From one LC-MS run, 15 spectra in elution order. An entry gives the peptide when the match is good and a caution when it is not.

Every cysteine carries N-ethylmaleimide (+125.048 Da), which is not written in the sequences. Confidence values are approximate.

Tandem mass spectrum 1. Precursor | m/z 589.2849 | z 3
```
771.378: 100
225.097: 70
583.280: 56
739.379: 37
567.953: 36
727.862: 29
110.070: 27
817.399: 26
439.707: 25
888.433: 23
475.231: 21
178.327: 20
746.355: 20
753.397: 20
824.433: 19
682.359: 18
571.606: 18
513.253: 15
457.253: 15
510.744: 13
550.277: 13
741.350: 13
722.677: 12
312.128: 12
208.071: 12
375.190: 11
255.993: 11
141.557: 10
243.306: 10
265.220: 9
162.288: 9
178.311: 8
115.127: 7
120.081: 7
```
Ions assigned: y16++ 771.378 | b2 225.097 | b6 583.280 | y16-CH4SO++ 739.379 | parent-CH4SO+++ 567.953 | y15++ 727.862 | imm(H) 110.070 | y8 817.399 | b9++ 439.707 | y9 888.433 | b10++ 475.231 | y7 746.355 | y8-CH4SO 753.397 | y9-CH4SO 824.433 | y7-CH4SO 682.359 | y10++ 513.253 | y4 457.253 | b11++ 510.744 | b8 741.350 | b3 312.128
Likeliest peptide: SHSSLASAHAAAM[Oxidation]APQGR 90%
Monoisotopic mass: 1764.8326 Da
Precursor error: +0.2 ppm

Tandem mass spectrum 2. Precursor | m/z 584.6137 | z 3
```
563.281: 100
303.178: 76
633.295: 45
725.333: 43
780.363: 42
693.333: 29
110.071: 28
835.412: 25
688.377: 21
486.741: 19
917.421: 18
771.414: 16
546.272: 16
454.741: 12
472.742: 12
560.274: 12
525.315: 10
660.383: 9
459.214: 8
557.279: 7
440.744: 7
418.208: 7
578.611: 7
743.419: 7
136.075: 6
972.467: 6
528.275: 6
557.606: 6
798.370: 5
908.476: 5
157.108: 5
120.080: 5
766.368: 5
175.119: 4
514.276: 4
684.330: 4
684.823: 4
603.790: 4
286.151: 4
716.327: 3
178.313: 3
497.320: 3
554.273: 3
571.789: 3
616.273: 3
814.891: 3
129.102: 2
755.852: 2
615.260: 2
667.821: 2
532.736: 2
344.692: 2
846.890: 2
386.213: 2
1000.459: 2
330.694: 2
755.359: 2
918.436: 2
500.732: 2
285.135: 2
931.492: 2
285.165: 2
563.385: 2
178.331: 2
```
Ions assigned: parent-CH4SO+++ 563.281 | y2 303.178 | y5 633.295 | b12++ 725.333 | y6 780.363 | imm(H) 110.071 | b7 835.412 | b6 688.377 | b8++ 486.741 | y7 917.421 | b7-CH4SO 771.414 | b9++ 560.274 | b5 525.315 | a6 660.383 | y7++ 459.214 | y3 418.208 | parent-H2O+++ 578.611 | imm(Y) 136.075 | b8 972.467 | y13++ 798.370 | b8-CH4SO 908.476 | y1-H2O 157.108 | imm(F) 120.080 | y13-CH4SO++ 766.368 | y1 175.119 | b10++ 603.790 | y2-NH3 286.151 | b12-H2O++ 716.327 | a5 497.320 | y5-NH3 616.273 | b11++ 667.821 | y8++ 532.736 | b6++ 344.692 | y8-CH4SO 1000.459 | y8-CH4SO++ 500.732 | internal-HF 285.135 | y2-H2O 285.165
Likeliest peptide: RPLSAYM[Oxidation]HFSQDQR 99%
Monoisotopic mass: 1750.8209 Da
Precursor error: -1.0 ppm

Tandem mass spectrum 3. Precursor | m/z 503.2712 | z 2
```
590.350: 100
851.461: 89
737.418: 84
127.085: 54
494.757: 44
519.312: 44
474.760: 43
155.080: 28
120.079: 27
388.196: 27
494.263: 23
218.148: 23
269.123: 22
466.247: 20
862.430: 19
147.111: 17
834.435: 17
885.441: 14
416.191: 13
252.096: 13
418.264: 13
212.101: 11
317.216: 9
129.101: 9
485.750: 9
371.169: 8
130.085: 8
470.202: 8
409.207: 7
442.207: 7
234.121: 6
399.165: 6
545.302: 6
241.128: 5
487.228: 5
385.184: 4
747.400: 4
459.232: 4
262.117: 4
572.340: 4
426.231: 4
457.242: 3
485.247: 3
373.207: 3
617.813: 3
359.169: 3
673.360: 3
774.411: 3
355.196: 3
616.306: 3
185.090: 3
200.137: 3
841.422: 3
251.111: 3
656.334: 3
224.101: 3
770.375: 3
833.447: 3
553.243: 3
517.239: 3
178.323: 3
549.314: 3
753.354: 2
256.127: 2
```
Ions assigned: y6 590.350 | y8 851.461 | y7 737.418 | a2 127.085 | parent-NH3++ 494.757 | y5 519.312 | y9++ 474.760 | b2 155.080 | imm(F) 120.079 | a4 388.196 | parent-H2O++ 494.263 | y2 218.148 | b3 269.123 | y9-NH3++ 466.247 | y1 147.111 | y8-NH3 834.435 | b4 416.191 | b3-NH3 252.096 | y4 418.264 | internal-PN 212.101 | y3 317.216 | y1-H2O 129.101 | y1-NH3 130.085 | b5-NH3 470.202 | internal-NF-CO 234.121 | b4-NH3 399.165 | a3 241.128 | b5 487.228 | a5 459.232 | internal-NF 262.117 | y6-H2O 572.340 | y8++ 426.231 | internal-ATTV 373.207 | internal-PNF 359.169 | y2-H2O 200.137 | b9-H2O 841.422 | b3-H2O 251.111 | b8-H2O 770.375 | y8-H2O 833.447
Likeliest peptide: GPNFATTVAK 99%
Monoisotopic mass: 1004.5291 Da
Precursor error: -1.2 ppm

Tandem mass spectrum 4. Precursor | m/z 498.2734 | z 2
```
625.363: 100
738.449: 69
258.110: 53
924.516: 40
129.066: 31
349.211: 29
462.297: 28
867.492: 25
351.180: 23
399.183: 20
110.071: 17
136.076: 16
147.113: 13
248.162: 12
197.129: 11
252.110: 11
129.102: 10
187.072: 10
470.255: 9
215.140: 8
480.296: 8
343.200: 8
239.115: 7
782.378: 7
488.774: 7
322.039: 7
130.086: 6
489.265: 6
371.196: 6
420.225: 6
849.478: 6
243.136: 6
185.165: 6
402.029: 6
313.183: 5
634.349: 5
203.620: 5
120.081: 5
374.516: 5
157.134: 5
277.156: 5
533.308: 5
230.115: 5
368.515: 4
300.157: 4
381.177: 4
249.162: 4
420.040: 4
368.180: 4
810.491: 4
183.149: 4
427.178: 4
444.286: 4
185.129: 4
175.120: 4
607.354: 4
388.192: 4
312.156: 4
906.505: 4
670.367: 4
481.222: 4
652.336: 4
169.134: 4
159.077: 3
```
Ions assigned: y5 625.363 | y6 738.449 | b3 258.110 | y8 924.516 | b2 129.066 | y3 349.211 | y4 462.297 | y7 867.492 | imm(Y) 136.076 | y1 147.113 | y2 248.162 | internal-LT-H2O 197.129 | y1-H2O 129.102 | internal-GE 187.072 | internal-LT 215.140 | a4 343.200 | y1-NH3 130.086 | parent-H2O++ 489.265 | b4 371.196 | y7-H2O 849.478 | internal-EI 243.136 | y5++ 313.183 | internal-IY 277.156 | a3 230.115 | internal-GEI 300.157 | internal-IY-CO 249.162 | y4-H2O 444.286 | y5-H2O 607.354 | y8-H2O 906.505 | internal-GE-CO 159.077
Likeliest peptide: AGEIYLTTK 99%
Monoisotopic mass: 994.5335 Da
Precursor error: -1.3 ppm

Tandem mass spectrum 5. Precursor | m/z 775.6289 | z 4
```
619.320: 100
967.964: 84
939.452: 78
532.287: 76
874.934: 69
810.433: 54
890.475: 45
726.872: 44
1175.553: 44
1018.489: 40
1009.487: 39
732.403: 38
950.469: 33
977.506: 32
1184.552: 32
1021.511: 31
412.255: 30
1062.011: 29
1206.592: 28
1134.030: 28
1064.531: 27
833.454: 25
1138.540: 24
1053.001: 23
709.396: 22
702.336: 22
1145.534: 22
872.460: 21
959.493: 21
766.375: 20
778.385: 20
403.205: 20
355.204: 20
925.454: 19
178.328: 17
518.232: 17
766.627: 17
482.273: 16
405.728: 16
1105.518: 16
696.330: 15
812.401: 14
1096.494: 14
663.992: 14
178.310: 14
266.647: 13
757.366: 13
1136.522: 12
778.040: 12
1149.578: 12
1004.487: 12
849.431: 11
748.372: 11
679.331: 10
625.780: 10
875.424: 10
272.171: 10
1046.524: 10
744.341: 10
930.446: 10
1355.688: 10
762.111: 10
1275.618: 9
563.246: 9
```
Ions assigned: y5 619.320 | b17++ 967.964 | b16++ 939.452 | y4 532.287 | b15++ 874.934 | y8 890.475 | b22-H2O++ 1175.553 | b18++ 1018.489 | b18-H2O++ 1009.487 | y6 732.403 | y9 977.506 | b22++ 1184.552 | b19++ 1062.011 | b21++ 1134.030 | y10 1064.531 | y7 833.454 | b19-H2O++ 1053.001 | b6 709.396 | y21++ 1145.534 | y8-H2O 872.460 | y9-H2O 959.493 | b6++ 355.204 | b4 482.273 | b7++ 405.728 | b20++ 1105.518 | y4++ 266.647 | y21-H2O++ 1136.522 | b18+++ 679.331 | y2 272.171 | y10-H2O 1046.524 | b16-H2O++ 930.446 | b24-H2O++ 1275.618
Likeliest peptide: IRPDVQTPPSRDEQEEGTSSGTLSPYPR 99%
Monoisotopic mass: 3098.4905 Da
Precursor error: -1.3 ppm
Source protein: BY PROTMAP: gi|472588148|gb|EMS25620.1| sulfate permease [Rhodosporidium toruloides NP11] gi|647395934|emb|CDR37845.1| RHTO0S03e00254g1_1 [Rhodosporidium toruloides] (FGENESH: predicted gene_8.42, A0A0K3CME0)
Protein positions: 522-549

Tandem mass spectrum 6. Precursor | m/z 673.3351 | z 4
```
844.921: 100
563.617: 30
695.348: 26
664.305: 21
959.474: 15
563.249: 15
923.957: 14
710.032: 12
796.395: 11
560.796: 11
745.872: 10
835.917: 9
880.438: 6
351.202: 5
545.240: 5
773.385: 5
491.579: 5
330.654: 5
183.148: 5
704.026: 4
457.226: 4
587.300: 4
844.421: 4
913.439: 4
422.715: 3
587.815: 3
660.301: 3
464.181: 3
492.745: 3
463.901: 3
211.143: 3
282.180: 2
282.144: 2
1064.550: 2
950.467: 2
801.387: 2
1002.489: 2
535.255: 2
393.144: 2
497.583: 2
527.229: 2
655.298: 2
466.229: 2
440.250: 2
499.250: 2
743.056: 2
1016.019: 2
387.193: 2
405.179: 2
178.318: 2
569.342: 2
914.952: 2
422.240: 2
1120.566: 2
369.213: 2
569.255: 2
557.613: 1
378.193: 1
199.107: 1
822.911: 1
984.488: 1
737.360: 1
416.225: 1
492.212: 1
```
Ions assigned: y15++ 844.921 | y15+++ 563.617 | y12++ 695.348 | y18++ 959.474 | b6 563.249 | y17++ 923.957 | y20+++ 710.032 | y14++ 796.395 | y9++ 560.796 | y13++ 745.872 | y15-H2O++ 835.917 | y16++ 880.438 | b6-H2O 545.240 | b8 773.385 | internal-PI-CO 183.148 | y16+++ 587.300 | b9 844.421 | b10-H2O 913.439 | b7 660.301 | b5 464.181 | y12+++ 463.901 | internal-PI 211.143 | internal-PIA 282.180 | y20++ 1064.550 | y18-H2O++ 950.467 | b11 1002.489 | a6 535.255 | b4 393.144 | y13+++ 497.583 | internal-PIASA 440.250 | b6-CH4SO 499.250 | y21+++ 743.056 | y19++ 1016.019 | internal-SM[Oxidation]AV 405.179 | y5 569.342 | y17-H2O++ 914.952 | internal-PIAS 369.213 | internal-PTTPGD 569.255 | internal-PT 199.107 | b11-H2O 984.488 | y13-NH3++ 737.360
Likeliest peptide: ASSM[Oxidation]AVPIASAPTTPGDHEERPPLSR 99%
Monoisotopic mass: 2689.3130 Da
Precursor error: -0.6 ppm
Source protein: BY PROTMAP: gi|472586646|gb|EMS24165.1| arrestin/PY protein 1 [Rhodosporidium toruloides NP11] gi|647398058|emb|CDR41665.1| RHTO0S06e03994g1_1 [Rhodosporidium toruloides] (FGENESH: predicted gene_3.343, A0A0K3CFP9)
Protein positions: 611-636

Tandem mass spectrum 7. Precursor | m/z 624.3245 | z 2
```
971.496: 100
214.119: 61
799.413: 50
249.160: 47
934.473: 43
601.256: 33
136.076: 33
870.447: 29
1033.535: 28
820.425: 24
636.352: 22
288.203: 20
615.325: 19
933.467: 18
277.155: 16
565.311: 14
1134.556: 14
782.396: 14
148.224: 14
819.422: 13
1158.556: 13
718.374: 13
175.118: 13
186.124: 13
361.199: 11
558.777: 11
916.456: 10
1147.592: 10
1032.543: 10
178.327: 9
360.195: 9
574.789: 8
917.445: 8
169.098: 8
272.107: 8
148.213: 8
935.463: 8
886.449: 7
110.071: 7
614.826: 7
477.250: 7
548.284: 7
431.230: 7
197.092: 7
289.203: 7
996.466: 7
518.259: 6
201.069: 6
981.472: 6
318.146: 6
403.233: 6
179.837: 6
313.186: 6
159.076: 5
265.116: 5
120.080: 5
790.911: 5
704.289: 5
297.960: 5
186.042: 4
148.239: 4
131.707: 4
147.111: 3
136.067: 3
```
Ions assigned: y8 971.496 | y6 799.413 | a2 249.160 | imm(Y) 136.076 | y7 870.447 | y5 636.352 | y2 288.203 | parent-H2O++ 615.325 | b2 277.155 | y4 565.311 | y9 1134.556 | y1 175.118 | y9-H2O++ 558.777 | b3-H2O 360.195 | y8-H2O++ 477.250 | y4-NH3 548.284 | b4-H2O 431.230 | internal-YT 265.116
Likeliest peptide: IYTAYAYNIR 99%
Monoisotopic mass: 1246.6346 Da
Precursor error: -0.1 ppm
Probably co-isolated: VNVNTSIDDLR/2 at m/z 623.32, with b2 214.119 | b3 313.186 | y3 403.233 | y4 518.259 | y6 718.374 | y7 819.422 | y8 933.467

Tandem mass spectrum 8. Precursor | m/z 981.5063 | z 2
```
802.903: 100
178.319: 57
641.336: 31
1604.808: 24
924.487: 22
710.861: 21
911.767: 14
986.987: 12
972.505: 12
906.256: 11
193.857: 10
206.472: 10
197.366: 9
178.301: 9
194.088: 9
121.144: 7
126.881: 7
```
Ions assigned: y17++ 802.903 | y7 641.336 | y17 1604.808 | y10 924.487 | y15++ 710.861 | parent-H2O++ 972.505
Likeliest peptide: FPIPSPSPQSPSVPPSAGGR 60%

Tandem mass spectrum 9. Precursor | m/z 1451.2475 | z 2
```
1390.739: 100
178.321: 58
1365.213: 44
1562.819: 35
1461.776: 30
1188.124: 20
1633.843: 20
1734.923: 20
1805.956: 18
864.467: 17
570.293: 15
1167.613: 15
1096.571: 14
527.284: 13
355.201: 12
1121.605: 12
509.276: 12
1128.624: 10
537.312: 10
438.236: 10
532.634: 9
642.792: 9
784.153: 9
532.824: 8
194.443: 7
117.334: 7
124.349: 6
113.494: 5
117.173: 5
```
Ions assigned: y15 1390.739 | y31++ 1365.213 | y17 1562.819 | y16 1461.776 | y27++ 1188.124 | y18 1633.843 | y19 1734.923 | y20 1805.956 | y9 864.467 | b14 1167.613 | b13 1096.571 | b6 527.284 | internal-PSVA 355.201 | y12 1121.605 | b6-H2O 509.276 | y5 537.312 | b5-H2O 438.236
Likeliest peptide: ATPSVAPASATAAATATAPTASAVGAQATAFAK 90%
Monoisotopic mass: 2900.4880 Da
Precursor error: -2.6 ppm
Source protein: Mitochondrial import inner membrane translocase subunit TIM23 (FGENESH: predicted gene_1.719, A0A0K3C7Q2)
Protein positions: 126-158

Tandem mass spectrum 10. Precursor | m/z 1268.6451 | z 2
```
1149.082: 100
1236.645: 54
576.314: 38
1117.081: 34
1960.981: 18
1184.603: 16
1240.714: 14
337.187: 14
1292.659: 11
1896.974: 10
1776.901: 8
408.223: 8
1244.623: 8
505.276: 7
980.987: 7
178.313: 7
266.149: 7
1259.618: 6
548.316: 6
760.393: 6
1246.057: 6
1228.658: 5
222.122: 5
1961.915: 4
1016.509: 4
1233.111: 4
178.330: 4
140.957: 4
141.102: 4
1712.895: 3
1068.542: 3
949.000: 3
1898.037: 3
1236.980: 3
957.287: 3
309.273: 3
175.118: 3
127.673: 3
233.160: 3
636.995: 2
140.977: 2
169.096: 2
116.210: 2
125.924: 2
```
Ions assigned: y22++ 1149.082 | parent-CH4SO++ 1236.645 | b7 576.314 | y22-CH4SO++ 1117.081 | y18 1960.981 | y23++ 1184.603 | b4 337.187 | y11 1292.659 | y18-CH4SO 1896.974 | y16 1776.901 | b14 1244.623 | b6 505.276 | y18++ 980.987 | internal-PAP 266.149 | parent-H2O++ 1259.618 | a7 548.316 | b9 760.393 | y11-CH4SO 1228.658 | b3-H2O 222.122 | y19++ 1016.509 | y24++ 1233.111 | a2 141.102 | y16-CH4SO 1712.895 | y1 175.118 | b2 169.096
Likeliest peptide: APAPPAAPSPSTAQPQFVESVM[Oxidation]AIR 90%
Monoisotopic mass: 2535.2792 Da
Precursor error: -1.4 ppm

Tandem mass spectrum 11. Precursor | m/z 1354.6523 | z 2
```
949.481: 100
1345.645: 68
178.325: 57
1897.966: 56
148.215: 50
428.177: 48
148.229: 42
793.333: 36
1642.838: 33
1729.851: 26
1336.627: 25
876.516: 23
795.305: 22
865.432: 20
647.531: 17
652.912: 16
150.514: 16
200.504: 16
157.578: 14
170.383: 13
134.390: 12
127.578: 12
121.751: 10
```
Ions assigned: y19++ 949.481 | parent-H2O++ 1345.645 | y19 1897.966 | b5-H2O 428.177 | b8-H2O 793.333 | y16 1642.838 | y17 1729.851 | y8 876.516 | y17++ 865.432
Likeliest peptide: [Acetyl]-ASSTGYTTPASPSSSEAAHSLTSSLLR 60%

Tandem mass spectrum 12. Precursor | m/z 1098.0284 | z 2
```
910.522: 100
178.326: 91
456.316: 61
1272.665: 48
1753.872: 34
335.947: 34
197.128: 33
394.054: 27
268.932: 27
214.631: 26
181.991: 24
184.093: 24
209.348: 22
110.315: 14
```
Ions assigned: y8 910.522 | y4 456.316 | y11 1272.665
Likeliest peptide: ASEFSSGEQFSQPLEDPLVK 60%

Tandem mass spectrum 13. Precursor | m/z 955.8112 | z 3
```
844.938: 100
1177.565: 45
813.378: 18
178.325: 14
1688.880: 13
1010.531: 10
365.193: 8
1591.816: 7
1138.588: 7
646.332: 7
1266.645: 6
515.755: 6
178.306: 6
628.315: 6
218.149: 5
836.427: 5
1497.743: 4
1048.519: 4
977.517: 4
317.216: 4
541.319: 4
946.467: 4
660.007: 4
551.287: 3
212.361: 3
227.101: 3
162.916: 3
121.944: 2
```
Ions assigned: y15++ 844.938 | b11 1177.565 | y15 1688.880 | y9 1010.531 | b3 365.193 | y14 1591.816 | y10 1138.588 | b6 646.332 | y11 1266.645 | b10-H2O++ 515.755 | b6-H2O 628.315 | y2 218.149 | y15-NH3++ 836.427 | b10 1048.519 | y3 317.216 | internal-EP 227.101
Likeliest peptide: HQVPPSPFSAEPPEVQQYQMSALVAK 90%
Monoisotopic mass: 2864.4167 Da
Precursor error: -1.7 ppm
Source protein: Uncharacterized protein (AAT19DRAFT_12719, A0A2S9ZVH0)
Protein positions: 92-117

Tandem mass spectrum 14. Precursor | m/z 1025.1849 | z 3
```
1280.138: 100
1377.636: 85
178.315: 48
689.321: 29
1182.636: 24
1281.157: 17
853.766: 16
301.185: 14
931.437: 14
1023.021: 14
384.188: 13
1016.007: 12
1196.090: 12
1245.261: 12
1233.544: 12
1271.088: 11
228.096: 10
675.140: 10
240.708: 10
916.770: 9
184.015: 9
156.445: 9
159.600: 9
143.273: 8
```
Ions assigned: y26++ 1280.138 | y13 1377.636 | y13++ 689.321 | y9 931.437 | y20++ 1023.021 | b5-H2O 384.188 | y24++ 1196.090 | b3-H2O 228.096
Likeliest peptide: SSAVGLPASASTPSLSALVPPHDDTTPTSPGR 60%

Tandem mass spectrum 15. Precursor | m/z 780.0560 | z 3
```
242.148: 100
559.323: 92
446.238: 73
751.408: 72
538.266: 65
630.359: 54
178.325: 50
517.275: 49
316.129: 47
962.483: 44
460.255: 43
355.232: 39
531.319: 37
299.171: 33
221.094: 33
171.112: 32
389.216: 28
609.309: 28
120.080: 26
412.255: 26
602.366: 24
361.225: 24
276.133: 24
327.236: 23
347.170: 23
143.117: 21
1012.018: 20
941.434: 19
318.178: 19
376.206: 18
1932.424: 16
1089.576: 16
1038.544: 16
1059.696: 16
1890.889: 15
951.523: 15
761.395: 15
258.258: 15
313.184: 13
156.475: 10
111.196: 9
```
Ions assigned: y7 751.408 | b2 316.129 | y19++ 962.483 | y5++ 299.171 | y20++ 1012.018 | y7++ 376.206 | y9 951.523
Likeliest peptide: WEVPDSLASSDLSSLPGAEHLK 90%
Monoisotopic mass: 2337.1489 Da
Precursor error: -1.1 ppm

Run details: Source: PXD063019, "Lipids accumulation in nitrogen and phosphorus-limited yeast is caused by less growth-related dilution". Organisms in this study: Yarrowia lipolytica and Rhodotorula toruloides. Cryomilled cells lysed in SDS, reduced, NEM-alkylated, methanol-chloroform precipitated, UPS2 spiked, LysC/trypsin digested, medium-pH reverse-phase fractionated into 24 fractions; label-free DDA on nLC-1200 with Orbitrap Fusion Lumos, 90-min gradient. Sample conditions: strain: IFO0880; material: cells; method: label-free data-dependent acquisition, Orbitrap Fusion Lumos. Proteins were cut into peptides with trypsin. How were the ions fragmented? By HCD.